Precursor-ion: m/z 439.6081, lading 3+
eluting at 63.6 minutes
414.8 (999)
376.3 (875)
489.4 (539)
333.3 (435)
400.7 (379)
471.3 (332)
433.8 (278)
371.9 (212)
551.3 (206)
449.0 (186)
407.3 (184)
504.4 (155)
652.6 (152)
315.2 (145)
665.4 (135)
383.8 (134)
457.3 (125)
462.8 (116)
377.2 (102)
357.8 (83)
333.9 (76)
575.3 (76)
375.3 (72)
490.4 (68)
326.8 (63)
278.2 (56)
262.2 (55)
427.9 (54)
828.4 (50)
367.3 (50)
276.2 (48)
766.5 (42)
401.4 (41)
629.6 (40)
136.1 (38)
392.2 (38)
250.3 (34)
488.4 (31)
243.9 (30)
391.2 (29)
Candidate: [+229.1629]-HALNYLK[+229.1629] (99%)
PTMs: a TMT 6/10/11-plex tag on the N-terminus and a TMT 6/10/11-plex tag on K7 | Formula: C56[13C]8H103N13[15N]2O14 | Mass error: +0.5 ppm | Organism: Paratrimastix pyriformis | Measured neutral mass: 1315.802 Da
Peak labels:
414.8 (999) b(5)^2
376.3 (875) y(1)
489.4 (539) y(2)
333.3 (435) b(4)^2
400.7 (379) ?
471.3 (332) b(6)^2 or y(2)-18
433.8 (278) precursor-18^3
371.9 (212) ?
551.3 (206) b(3)
449.0 (186) ?
407.3 (184) ?
504.4 (155) ?
652.6 (152) y(3)
315.2 (145) ?
665.4 (135) b(4)
383.8 (134) y(4)^2
457.3 (125) ?
462.8 (116) ?
377.2 (102) y(1)+i
357.8 (83) ?
333.9 (76) ?
575.3 (76) ?
375.3 (72) ?
490.4 (68) y(2)+i
326.8 (63) y(3)^2
278.2 (56) ?
262.2 (55) ?
427.9 (54) ?
828.4 (50) b(5)
367.3 (50) b(1)
276.2 (48) b(3)^2
766.5 (42) y(4)
401.4 (41) ?
629.6 (40) ?
136.1 (38) Y immonium
392.2 (38) ?
250.3 (34) ?
488.4 (31) ?
243.9 (30) ?
391.2 (29) ?

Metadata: Taxon: Paratrimastix pyriformis. The digesting enzyme was trypsin. Setup: Orbitrap Fusion, CID. The fragment scans are low resolution (about ±0.5 m/z).